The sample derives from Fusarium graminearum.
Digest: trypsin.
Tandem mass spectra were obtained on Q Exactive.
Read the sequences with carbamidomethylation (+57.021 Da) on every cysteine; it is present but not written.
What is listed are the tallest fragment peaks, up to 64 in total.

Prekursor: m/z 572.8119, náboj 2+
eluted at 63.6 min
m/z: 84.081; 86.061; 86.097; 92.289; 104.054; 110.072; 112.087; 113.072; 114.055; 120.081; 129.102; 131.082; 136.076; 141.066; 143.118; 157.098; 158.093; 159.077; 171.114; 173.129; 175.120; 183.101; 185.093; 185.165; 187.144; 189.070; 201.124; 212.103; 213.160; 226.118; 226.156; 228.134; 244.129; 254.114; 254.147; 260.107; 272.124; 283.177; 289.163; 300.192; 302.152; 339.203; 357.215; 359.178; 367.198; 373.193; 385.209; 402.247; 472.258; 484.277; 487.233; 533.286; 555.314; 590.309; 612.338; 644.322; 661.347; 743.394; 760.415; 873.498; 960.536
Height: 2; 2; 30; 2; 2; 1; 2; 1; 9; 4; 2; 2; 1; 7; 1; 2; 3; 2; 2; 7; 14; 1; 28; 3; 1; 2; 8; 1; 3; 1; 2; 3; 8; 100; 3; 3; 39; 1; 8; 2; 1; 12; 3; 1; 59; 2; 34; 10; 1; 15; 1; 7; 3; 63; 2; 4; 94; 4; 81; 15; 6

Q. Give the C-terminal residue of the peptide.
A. The residue is arginine (R).

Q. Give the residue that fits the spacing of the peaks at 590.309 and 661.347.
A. The spacing of 71.038 matches alanine (A), whose residue mass is 71.037.

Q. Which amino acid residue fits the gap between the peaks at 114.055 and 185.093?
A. The spacing comes out at 71.038. That corresponds to alanine (A), residue mass 71.037.

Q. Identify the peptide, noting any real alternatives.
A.
  (ac)-AASLVAGMLNR - 99%

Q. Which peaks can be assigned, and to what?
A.
a1	86.06
Imm-L/I	86.10
Imm-M	104.05
Imm-R-NH3	112.09
b1	114.06
int(AS-CO)	131.08
int(AS-H2O)	141.07
int(VA-CO)	143.12
a2	157.10
y1-NH3	158.09
int(AS)	159.08
int(VA)	171.11
int(SL-CO)	173.13
y1	175.12
b2	185.09
int(LV-CO)	185.17
int(GM)	189.07
int(SL)	201.12
int(LV)	213.16
int(LN)	228.13
a3	244.13
b3-H2O	254.11
int(AGM)	260.11
b3	272.12
y2	289.16
int(SLV)	300.19
int(GML)	302.15
a4	357.22
int(MLN)	359.18
b4-H2O	367.20
int(AGML)	373.19
b4	385.21
y3	402.25
y9-NH3^2	472.26
b5	484.28
y4	533.29
b6	555.31
y5	590.31
b7	612.34
y6-NH3	644.32
y6	661.35
y7-NH3	743.39
y7	760.42
y8	873.50
y9	960.54

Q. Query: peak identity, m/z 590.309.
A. The signal at m/z 590.309 corresponds to y5, namely the last 5 residues (GMLNR), charge 1+.